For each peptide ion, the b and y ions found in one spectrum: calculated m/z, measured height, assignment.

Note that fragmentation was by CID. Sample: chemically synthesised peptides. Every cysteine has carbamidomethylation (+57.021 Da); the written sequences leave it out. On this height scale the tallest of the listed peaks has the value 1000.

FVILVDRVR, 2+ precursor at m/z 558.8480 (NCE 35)
(175.119 130) y1
(247.144 280) b2
(273.161 10) y4^2
(274.187 160) y2
(322.696 20) y5^2
(360.228 280) b3
(379.238 80) y6^2
(430.288 1000) y3
(435.780 320) y7^2
(473.312 280) b4
(485.314 100) y8^2
(545.315 80) y4
(572.381 120) b5
(644.384 80) y5
(687.408 170) b6
(757.468 110) y6
(843.509 130) b7
(870.552 60) y7
(942.577 230) b8

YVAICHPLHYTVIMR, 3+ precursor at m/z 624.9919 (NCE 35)
(263.139 60) b2
(334.176 30) b3
(419.243 10) y3
(546.276 20) b9^2
(565.313 40) y9^2
(607.291 10) b5
(619.360 20) y5
(633.842 20) y10^2
(713.858 170) y11^2
(744.350 10) b6
(770.400 130) y12^2
(782.423 20) y6
(805.918 1000) y13^2
(855.453 40) y14^2
(1129.619 10) y9

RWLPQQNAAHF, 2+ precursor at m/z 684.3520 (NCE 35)
(280.135 10) y5^2
(303.145 270) y2
(343.188 50) b2
(374.182 60) y3
(405.224 10) b6^2
(445.219 40) y4
(456.272 390) b3
(462.246 40) b7^2
(497.764 160) b8^2
(513.262 30) y9^2
(533.283 60) b9^2
(553.325 40) b4
(559.262 70) y5
(601.812 610) b10^2
(809.442 90) b6
(815.379 10) y7
(912.432 320) y8
(923.485 90) b7
(994.522 180) b8
(1025.516 30) y9
(1065.559 1000) b9
(1211.596 20) y10

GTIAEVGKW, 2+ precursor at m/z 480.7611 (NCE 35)
(159.076 70) b2
(205.097 520) y1
(272.160 60) b3
(333.192 110) y2
(343.198 190) b4
(378.716 40) b8^2
(390.214 440) y3
(401.727 260) y7^2
(452.250 160) y8^2
(472.240 410) b5
(489.282 270) y4
(571.309 350) b6
(618.325 370) y5
(628.330 150) b7
(689.362 380) y6
(756.425 1000) b8
(802.446 90) y7

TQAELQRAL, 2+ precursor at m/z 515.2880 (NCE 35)
(203.139 20) y2
(230.114 190) b2
(301.151 60) b3
(359.240 130) y3
(400.735 20) y7^2
(414.222 50) b7^2
(430.193 60) b4
(449.741 170) b8^2
(464.764 20) y8^2
(487.299 1000) y4
(543.277 40) b5
(600.383 130) y5
(671.336 50) b6
(729.425 130) y6
(800.462 500) y7
(827.437 40) b7
(898.474 20) b8

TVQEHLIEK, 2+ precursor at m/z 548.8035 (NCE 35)
(201.123 169) b2
(276.155 154) y2
(329.182 62) b3
(384.716 15) y6^2
(389.239 154) y3
(448.745 600) y7^2
(458.225 77) b4
(498.280 200) y8^2
(502.324 138) y4
(595.283 77) b5
(639.382 292) y5
(708.367 185) b6
(768.425 446) y6
(821.452 231) b7
(896.484 1000) y7
(950.494 261) b8

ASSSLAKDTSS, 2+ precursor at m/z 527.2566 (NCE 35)
(159.076 70) b2
(193.082 40) y2
(294.130 30) y3
(333.140 30) b4
(431.219 160) b9^2
(446.225 660) b5
(448.222 550) y9^2
(474.735 510) b10^2
(491.738 140) y10^2
(517.262 330) b6
(537.251 340) y5
(608.289 1000) y6
(645.357 20) b7
(721.373 100) y7
(760.384 50) b8
(808.405 220) y8
(861.431 270) b9
(895.437 150) y9
(948.463 200) b10

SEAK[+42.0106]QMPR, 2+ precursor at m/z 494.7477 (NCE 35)
(175.119 150) y1
(217.082 360) b2
(266.139 20) y4^2
(272.172 1000) y2
(288.119 120) b3
(351.192 60) y5^2
(359.165 40) b6^2
(386.710 980) y6^2
(403.212 570) y3
(451.232 80) y7^2
(458.225 450) b4
(531.271 740) y4
(586.283 200) b5
(701.376 360) y5
(717.324 490) b6
(772.413 810) y6
(814.376 80) b7

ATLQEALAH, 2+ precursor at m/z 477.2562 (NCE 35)
(156.077 110) y1
(173.092 80) b2
(227.114 100) y2
(286.176 20) b3
(334.672 60) y6^2
(340.198 230) y3
(391.214 1000) y7^2
(411.235 260) y4
(414.235 120) b4
(441.738 120) y8^2
(540.278 480) y5
(543.277 90) b5
(614.314 100) b6
(668.336 480) y6
(727.398 50) b7
(781.420 340) y7
(798.436 150) b8

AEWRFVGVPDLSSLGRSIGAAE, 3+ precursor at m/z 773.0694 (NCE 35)
(290.135 10) y3
(347.156 50) y4
(460.240 20) y5
(473.251 20) b8^2
(547.272 30) y6
(635.833 30) b11^2
(679.349 40) b12^2
(686.857 120) y14^2
(690.336 30) b5
(703.373 30) y7
(722.865 40) b13^2
(736.391 10) y15^2
(760.395 90) y8
(779.407 50) b14^2
(789.404 10) b6
(807.917 20) b15^2
(873.479 30) y9
(885.968 140) b16^2
(929.484 70) b17^2
(945.494 90) b8
(960.511 20) y10
(986.026 440) b18^2
(1014.537 180) b19^2
(1047.543 10) y11
(1050.055 1000) b20^2
(1059.061 10) y20^2
(1085.574 290) b21^2
(1160.627 20) y12